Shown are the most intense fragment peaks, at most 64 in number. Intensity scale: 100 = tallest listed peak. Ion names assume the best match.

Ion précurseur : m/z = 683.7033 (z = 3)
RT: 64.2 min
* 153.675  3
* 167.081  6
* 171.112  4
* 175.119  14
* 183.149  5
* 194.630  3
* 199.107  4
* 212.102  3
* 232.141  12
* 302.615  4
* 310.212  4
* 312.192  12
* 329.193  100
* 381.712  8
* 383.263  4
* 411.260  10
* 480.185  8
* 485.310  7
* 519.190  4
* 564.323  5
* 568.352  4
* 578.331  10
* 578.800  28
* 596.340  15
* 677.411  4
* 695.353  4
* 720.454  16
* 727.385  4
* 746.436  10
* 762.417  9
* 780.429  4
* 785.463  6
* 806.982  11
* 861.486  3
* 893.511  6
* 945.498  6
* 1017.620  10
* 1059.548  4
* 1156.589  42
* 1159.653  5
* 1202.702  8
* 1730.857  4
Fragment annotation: a2 = 171.112; y1 = 175.119; b2 = 199.107; PGG internal = 212.102; y2 = 232.141; PIV internal = 310.212; b3 = 312.192; y3 = 329.193; a4 = 383.263; b4 = 411.260; y4 = 480.185; PGGPVR internal = 564.323; b6-H2O = 578.331; y11 2+ = 578.800; b6 = 596.340; y14 2+ = 727.385; b8-H2O = 762.417; b8 = 780.429; b16 2+ = 785.463; b9 = 893.511; y8 = 945.498; y10 = 1059.548; y11 = 1156.589
Best hit: TPIVGQPSIPGGPVRLC[Trioxidation]PGR
Posterior probability: 0.90
Modified residues: trioxidation on C17 | Theoretical neutral mass: 2048.0837 Da | Precursor error: +2.1 ppm | Cleavages seen: 12 of 19 | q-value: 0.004 | Organism: Bos taurus

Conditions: The material is from Mus musculus. The protease used was trypsin. Measured on Q Exactive (HCD).